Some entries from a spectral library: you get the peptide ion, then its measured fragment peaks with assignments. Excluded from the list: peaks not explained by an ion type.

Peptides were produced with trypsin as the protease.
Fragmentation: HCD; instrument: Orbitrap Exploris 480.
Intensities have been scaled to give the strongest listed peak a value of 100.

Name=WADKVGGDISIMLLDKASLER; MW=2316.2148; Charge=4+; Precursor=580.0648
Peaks
104.054 <21> "M immonium"
159.093 <100> "W immonium"
173.130 <14> "int. IS-CO"
175.120 <17> "y1"
201.125 <19> "int. IS"
230.131 <14> "a2"
244.131 <27> "y4-NH3++"
352.212 <19> "y6++"
406.685 <20> "b8-NH3++"
414.238 <19> "int. ADKV"
466.265 <34> "y8++"
504.281 <30> "y4"
522.808 <35> "y9++"
575.317 <63> "y5"
575.810 <50> "prec-NH3++++"
576.060 <64> "prec-NH3++++ iso1"
576.313 <65> "prec-NH3++++ iso2"
588.331 <56> "y10++"
644.873 <25> "y11++"
688.387 <78> "y12++"
703.414 <39> "y6"
711.057 <31> "y20+++"
812.356 <24> "b8-NH3"
818.440 <64> "y7"
829.394 <27> "b8"
859.464 <72> "y16++"
909.005 <34> "y17++"
931.527 <49> "y8"
1044.607 <37> "y9"
1175.662 <30> "y10"
Posterior probability: 99%